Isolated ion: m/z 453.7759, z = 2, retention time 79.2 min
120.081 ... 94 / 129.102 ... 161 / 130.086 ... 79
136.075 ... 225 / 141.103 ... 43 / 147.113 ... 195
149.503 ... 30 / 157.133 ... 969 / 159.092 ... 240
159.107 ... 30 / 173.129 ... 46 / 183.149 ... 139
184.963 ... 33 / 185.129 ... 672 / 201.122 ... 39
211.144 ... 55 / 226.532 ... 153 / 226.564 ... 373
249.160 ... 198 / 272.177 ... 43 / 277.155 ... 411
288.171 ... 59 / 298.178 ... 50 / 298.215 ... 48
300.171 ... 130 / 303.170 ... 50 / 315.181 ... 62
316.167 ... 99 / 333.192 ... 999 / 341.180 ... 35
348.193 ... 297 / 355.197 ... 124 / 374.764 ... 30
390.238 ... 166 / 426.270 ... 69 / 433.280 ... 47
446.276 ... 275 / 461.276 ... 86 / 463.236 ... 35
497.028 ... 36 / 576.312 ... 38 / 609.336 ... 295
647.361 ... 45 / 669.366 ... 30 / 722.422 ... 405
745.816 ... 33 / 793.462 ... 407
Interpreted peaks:
147.113,y(1) +K
333.192,y(2) +W
446.276,y(3) +I
609.336,y(4) +Y
722.422,y(5) +L
793.462,y(6) +A
185.129,b(2) +LA
298.215,b(3) +L
461.276,b(4) +Y
129.102,y(1)-H2O
130.086,y(1)-NH3
315.181,y(2)-H2O
316.167,y(2)-NH3
157.133,a(2)
433.280,a(4)
249.160,internal LY-CO
272.177,internal IW-CO
277.155,internal LY
300.171,internal IW
348.193,internal ALY
390.238,internal LYI
463.236,internal YIW
136.075,Imm-Y
159.092,Imm-W
Top candidate: LALYIWK [0.99]
PTMs: none; Formula: C47H71N9O9; Monoisotopic mass: 905.5375 Da; Mass error: -0.3 ppm; Explained intensity: 80%; Order taken from the database: none

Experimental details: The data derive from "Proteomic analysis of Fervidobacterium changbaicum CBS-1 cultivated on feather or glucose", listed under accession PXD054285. Sample species: Fervidobacterium changbaicum. Recorded for this sample: strain: CBS-1; genome: CP026721. Protein digestion was performed with trypsin. Spectrometer: Orbitrap Exploris 480.